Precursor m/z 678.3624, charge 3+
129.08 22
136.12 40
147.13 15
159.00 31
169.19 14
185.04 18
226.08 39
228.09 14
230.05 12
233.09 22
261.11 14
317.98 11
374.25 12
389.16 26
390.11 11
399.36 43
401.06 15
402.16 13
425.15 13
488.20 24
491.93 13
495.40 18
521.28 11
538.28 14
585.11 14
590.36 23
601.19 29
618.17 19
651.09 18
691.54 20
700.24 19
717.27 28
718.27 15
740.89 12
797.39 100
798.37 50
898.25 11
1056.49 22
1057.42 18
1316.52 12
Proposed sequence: TGAPQYVPYGTTPVNLNIK (0.99)
Modified residues: none
Chemical formula: C93H145N23O28
Calculated monoisotopic mass: 2032.0629 Da
Mass error: +1.2 ppm
Cleavages seen: 9 of 18
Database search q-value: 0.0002
Neutral mass: 2032.065 Da
Fragment matches:
129.08 22 y1-H2O
136.12 40 Imm-Y
147.13 15 y1
159.00 31 b2
169.19 14 none
185.04 18 none
226.08 39 none
228.09 14 b5²⁺
230.05 12 b3
233.09 22 none
261.11 14 none
317.98 11 none
374.25 12 y3
389.16 26 none
390.11 11 none
399.36 43 y7²⁺
401.06 15 none
402.16 13 none
425.15 13 none
488.20 24 none
491.93 13 none
495.40 18 none
521.28 11 none
538.28 14 none
585.11 14 none
590.36 23 none
601.19 29 y5 or b6-NH3
618.17 19 b6
651.09 18 none
691.54 20 none
700.24 19 y6 or b7-NH3
717.27 28 b7
718.27 15 b7+i
740.89 12 none
797.39 100 y7
798.37 50 y7+i
898.25 11 none
1056.49 22 y10
1057.42 18 y10+i
1316.52 12 y12 or b13-NH3

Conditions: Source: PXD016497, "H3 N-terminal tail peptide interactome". This sample is of Xenopus laevis origin. The sample: material: egg extract; extract: biotinylated H3.3 N-terminal tail peptide pull-down, streptavidin beads. Protease for the digest: trypsin. Instrument used: Orbitrap Fusion. Fragmentation used: HCD. Fragment tolerance: 0.5 m/z.